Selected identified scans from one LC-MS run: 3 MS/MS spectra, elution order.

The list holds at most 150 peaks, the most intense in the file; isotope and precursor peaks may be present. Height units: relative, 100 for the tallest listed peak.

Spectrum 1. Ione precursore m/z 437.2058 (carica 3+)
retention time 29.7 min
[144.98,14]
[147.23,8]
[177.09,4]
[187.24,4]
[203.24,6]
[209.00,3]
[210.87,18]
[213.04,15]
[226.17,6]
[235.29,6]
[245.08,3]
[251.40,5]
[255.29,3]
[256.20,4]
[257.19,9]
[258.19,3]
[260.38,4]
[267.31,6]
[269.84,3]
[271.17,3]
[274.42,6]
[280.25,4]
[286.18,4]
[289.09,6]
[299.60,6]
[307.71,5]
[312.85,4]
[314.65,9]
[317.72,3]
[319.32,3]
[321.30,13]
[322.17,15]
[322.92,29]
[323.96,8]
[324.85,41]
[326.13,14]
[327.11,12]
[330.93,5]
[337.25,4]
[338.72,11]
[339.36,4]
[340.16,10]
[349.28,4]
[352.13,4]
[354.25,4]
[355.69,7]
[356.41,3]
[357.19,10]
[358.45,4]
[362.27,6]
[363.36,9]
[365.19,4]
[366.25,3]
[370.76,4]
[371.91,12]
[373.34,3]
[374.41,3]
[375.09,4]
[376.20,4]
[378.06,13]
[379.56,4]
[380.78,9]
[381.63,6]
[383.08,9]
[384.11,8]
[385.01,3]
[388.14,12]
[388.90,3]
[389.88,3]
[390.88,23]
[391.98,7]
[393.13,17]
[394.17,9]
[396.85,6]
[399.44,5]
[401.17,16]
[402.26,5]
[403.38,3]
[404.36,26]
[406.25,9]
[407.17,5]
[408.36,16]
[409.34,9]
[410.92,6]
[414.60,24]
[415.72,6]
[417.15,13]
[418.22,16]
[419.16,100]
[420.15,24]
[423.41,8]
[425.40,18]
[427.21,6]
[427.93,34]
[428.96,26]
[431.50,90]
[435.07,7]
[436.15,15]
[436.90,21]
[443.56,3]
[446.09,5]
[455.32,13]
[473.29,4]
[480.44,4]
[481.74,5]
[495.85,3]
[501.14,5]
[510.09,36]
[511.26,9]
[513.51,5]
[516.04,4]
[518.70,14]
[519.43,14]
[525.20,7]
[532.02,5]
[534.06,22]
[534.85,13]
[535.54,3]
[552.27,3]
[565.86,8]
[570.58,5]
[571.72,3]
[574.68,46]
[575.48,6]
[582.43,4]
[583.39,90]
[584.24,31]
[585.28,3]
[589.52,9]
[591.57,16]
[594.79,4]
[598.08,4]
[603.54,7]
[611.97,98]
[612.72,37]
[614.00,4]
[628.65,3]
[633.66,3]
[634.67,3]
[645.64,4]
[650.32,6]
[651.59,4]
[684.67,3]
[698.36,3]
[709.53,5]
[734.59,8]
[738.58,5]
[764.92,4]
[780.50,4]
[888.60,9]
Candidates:
#1 SGEQQENDFKK, probability 0.99
Peak annotations: y10++ (611.97), prec-H2O+++ (431.50), y9++ (583.39), y3-H2O (404.36), y6++ (390.88), y8++ or b9++ (518.70), y5++ (326.13), b2 (144.98), b6-H2O++ (321.30), y1 (147.23)

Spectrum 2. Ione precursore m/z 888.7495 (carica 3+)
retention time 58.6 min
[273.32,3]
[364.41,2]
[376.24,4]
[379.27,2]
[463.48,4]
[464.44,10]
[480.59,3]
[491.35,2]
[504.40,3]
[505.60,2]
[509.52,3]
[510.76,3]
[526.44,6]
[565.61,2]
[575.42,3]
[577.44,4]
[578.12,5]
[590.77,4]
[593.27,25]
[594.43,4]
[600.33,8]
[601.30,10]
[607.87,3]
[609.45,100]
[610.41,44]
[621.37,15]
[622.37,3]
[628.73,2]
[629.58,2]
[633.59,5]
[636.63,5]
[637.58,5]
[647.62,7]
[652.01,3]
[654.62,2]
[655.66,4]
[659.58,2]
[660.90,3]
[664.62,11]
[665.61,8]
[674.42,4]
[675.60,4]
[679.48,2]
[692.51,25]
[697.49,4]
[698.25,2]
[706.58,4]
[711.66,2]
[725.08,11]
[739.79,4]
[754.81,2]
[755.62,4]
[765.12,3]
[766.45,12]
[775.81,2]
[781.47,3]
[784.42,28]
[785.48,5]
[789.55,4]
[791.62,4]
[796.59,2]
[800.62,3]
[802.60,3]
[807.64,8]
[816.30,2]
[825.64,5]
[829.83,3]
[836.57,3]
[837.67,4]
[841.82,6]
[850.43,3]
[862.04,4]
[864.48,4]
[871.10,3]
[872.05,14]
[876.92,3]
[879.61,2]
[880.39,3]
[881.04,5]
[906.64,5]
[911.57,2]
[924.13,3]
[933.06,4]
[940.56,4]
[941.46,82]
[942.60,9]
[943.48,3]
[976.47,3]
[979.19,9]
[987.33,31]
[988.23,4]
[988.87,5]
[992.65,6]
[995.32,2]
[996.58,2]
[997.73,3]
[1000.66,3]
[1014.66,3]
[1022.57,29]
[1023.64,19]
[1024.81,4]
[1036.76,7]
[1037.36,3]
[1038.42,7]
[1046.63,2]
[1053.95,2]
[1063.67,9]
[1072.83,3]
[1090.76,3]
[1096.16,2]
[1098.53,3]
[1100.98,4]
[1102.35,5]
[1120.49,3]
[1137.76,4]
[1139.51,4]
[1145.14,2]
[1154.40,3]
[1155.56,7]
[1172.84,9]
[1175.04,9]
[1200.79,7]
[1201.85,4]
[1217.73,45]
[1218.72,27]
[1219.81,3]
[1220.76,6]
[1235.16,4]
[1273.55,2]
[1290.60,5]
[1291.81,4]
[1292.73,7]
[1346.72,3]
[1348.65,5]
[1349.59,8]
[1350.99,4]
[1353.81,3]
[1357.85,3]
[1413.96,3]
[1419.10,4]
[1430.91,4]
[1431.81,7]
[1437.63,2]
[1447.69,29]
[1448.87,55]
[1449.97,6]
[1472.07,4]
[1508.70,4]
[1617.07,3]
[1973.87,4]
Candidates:
#1 SGDVDFYPNGPAAGVPGASNVVEAAM[Oxidation]R, probability 0.99
Peak annotations: y12++ (609.45), y20++ (941.46), y12 (1217.73), b21++ (987.33), b15 (1447.69), y21++ (1022.57), b7 (784.42), y12 isotope (1218.72), y6 (692.51), y5 (593.27), b6 (621.37), b7-H2O (766.45), y4 (464.44), y10 (1063.67), y9 (992.65), b7 isotope (785.48), b14 (1348.65), y7 (791.62), y3-NH3 (376.24), y6-H2O (674.42), y5 isotope (594.43), b6 isotope (622.37), y10-NH3 (1046.63), y22++ (1096.16)

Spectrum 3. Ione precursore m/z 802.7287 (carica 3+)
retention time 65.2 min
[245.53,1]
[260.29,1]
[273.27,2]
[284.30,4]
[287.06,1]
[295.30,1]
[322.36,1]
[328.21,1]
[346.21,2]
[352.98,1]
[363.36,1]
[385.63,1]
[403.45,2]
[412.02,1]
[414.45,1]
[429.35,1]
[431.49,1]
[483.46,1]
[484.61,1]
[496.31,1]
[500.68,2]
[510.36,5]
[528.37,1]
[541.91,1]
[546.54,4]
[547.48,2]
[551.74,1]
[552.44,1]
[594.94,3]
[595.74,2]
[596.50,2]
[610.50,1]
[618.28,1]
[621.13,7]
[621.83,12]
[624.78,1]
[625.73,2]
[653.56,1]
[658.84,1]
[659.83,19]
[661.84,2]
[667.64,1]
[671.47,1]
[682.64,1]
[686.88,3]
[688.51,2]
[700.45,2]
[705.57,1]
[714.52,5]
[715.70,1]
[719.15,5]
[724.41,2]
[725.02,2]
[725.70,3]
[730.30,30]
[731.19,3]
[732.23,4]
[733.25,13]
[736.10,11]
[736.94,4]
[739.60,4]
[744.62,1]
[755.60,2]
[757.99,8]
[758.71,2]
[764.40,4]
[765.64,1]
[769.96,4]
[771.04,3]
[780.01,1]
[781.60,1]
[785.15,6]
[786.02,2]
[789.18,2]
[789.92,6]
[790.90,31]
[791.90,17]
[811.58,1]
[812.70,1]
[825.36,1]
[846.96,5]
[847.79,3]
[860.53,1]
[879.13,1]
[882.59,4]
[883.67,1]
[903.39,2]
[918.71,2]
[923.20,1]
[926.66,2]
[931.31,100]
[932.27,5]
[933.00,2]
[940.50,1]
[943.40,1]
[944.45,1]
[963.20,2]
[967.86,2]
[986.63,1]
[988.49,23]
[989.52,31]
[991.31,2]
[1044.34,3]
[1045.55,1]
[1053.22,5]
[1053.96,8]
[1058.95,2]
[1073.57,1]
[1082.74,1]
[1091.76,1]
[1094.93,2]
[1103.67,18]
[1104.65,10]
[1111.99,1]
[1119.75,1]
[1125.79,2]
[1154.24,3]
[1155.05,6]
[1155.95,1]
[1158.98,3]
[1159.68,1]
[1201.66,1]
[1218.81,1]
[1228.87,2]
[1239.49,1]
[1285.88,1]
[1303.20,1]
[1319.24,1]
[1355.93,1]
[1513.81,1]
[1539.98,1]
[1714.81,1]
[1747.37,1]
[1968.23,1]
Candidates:
#1 VTTEDPANDFQPNTGRLEVFR, probability 0.99
Peak annotations: y16++ (931.31), y19-H2O+++ (730.30), y17++ (988.49), y19++ (1103.67), y19+++ (736.10), y16+++ (621.13), y13++ (789.92), y14++ (846.96), b7 (714.52), y18++ (1053.22), y20+++ (769.96), y15++ (882.59), b3-H2O (284.30), y20++ (1154.24), y10++ (594.94), b7 isotope (715.70)

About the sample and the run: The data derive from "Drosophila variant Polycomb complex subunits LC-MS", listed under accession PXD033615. organism=Drosophila melanogaster. Sample conditions: material: embryo nuclear extract; time: 12 to 24 h embryos; treatment: bait Ez and jing (split-tag); genotype: split-tag transgenic line; method: split-tag affinity purification. Protein digestion was performed with trypsin. Fragmentation type: CID. Fragment masses are of low resolution, good to about 0.5 m/z.